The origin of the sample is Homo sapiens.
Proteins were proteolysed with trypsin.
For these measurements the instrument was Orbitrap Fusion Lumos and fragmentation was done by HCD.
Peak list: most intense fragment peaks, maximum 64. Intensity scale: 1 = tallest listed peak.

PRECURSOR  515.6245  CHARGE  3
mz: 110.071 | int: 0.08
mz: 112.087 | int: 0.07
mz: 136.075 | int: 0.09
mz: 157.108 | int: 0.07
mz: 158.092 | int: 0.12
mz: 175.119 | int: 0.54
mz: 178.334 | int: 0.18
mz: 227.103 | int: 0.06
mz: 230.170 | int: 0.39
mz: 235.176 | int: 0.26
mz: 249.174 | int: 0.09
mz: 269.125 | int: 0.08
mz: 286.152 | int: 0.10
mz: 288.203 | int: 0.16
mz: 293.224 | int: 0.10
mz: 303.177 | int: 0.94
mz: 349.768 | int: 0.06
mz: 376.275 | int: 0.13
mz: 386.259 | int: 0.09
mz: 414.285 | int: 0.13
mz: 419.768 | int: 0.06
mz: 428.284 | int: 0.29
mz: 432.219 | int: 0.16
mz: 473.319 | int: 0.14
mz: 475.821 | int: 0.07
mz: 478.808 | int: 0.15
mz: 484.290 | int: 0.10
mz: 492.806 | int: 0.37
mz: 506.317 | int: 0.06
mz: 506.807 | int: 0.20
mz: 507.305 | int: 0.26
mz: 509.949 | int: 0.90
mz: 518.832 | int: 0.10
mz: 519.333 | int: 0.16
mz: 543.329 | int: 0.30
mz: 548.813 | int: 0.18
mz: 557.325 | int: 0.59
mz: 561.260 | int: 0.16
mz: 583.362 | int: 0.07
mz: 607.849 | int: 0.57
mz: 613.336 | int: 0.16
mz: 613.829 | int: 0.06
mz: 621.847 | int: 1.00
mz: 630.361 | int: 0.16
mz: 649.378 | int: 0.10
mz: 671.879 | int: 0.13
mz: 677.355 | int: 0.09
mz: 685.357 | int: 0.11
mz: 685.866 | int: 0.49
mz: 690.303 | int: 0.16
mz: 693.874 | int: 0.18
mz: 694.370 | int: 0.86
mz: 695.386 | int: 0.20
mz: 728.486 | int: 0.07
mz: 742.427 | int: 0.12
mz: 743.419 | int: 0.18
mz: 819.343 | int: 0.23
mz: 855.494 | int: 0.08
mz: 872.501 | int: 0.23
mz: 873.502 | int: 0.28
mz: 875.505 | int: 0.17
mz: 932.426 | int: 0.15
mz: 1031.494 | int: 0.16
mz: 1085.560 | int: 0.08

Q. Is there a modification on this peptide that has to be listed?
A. Yes. To be listed: a TMT 6/10/11-plex tag on K2.

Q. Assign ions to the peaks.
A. 175.119 [y(1) +R]; 303.177 [y(2) +Q]; 432.219 [y(3) +E]; 561.260 [y(4) +E]; 690.303 [y(5) +E]; 819.343 [y(6) +E]; 932.426 [y(7) +L]; 1031.494 [y(8) +V]; 428.284 [b(5)(2+)]; 492.806 [b(6)(2+) +E]; 557.325 [b(7)(2+) +E]; 621.847 [b(8)(2+) +E]; 685.866 [b(9)(2+) +Q]; 157.108 [y(1)-H2O]; 158.092 [y(1)-NH3]; 286.152 [y(2)-NH3]; 249.174 [b(2)-NH3(2+)]; 419.768 [b(5)-NH3(2+)]; 484.290 [b(6)-NH3(2+)]; 548.813 [b(7)-NH3(2+)]; 613.336 [b(8)-NH3(2+)]; 677.355 [b(9)-NH3(2+)]; 509.949 [prec-NH3(3+)]; 112.087 [imm(R-NH3)]; 230.170 [cleaved tag]

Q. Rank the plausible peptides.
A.
- RK(+229.16)VLEEEEQR [very high, 99%]